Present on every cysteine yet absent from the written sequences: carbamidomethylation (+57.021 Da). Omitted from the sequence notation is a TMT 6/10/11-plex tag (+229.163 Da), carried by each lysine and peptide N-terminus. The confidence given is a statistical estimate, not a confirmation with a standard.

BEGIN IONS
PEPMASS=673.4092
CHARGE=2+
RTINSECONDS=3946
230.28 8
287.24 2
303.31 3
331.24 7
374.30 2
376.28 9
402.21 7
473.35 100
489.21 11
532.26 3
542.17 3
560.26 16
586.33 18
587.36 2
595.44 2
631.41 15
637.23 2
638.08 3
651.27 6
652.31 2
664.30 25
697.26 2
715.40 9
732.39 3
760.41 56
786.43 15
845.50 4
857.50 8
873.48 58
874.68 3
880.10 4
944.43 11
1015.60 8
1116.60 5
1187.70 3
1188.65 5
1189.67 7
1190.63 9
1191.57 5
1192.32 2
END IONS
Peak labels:
y1 +K: 376.28
y2 +P: 473.35
y3 +I: 586.33
y4 +E: 715.40
y5 +A: 786.43
y6 +A: 857.50
y7 +S: 944.43
y8 +A: 1015.60
b1 +T: 331.24
b2 +A: 402.21
b3 +S: 489.21
b4 +A: 560.26
b5 +A: 631.41
b6 +E: 760.41
b7 +I: 873.48
b4-H2O: 542.17
a1: 303.31
a2: 374.30
a4: 532.26
a6: 732.39
a7: 845.50
prec-H2O 2+: 664.30
y3 isotope: 587.36
b7 isotope: 874.68
Possible identities:
#1 TASAAEIPK (confidence 99%)
PTMs: only the fixed ones
Formula: C54[13C]8H106N12[15N]2O18
Calculated monoisotopic mass: 1344.8019 Da
Backbone bonds with an ion: 8 of 8
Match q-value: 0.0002
From protein: Uncharacterized protein (PAPYR_7754, A0ABQ8UJF6)

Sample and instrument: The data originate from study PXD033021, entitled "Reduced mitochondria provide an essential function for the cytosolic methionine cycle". Organism of origin: Paratrimastix pyriformis. The study maps the subcellular proteome of the free-living anaerobic flagellate Paratrimastix pyriformis, which has reduced mitochondria, using LOPIT. Differential centrifugation fractions were TMT-labelled, pooled into one multiplex and split into high-pH reversed-phase fractions, to assign proteins to organelles including those of one-carbon folate metabolism. Experimental condition: material: cells; tmt channels: differential centrifugation subcellular fractions (LOPIT). Proteins were cut into peptides with trypsin. The instrument was Orbitrap Fusion, and the fragmentation method was CID. MS2 resolution: low (0.5 m/z tolerance).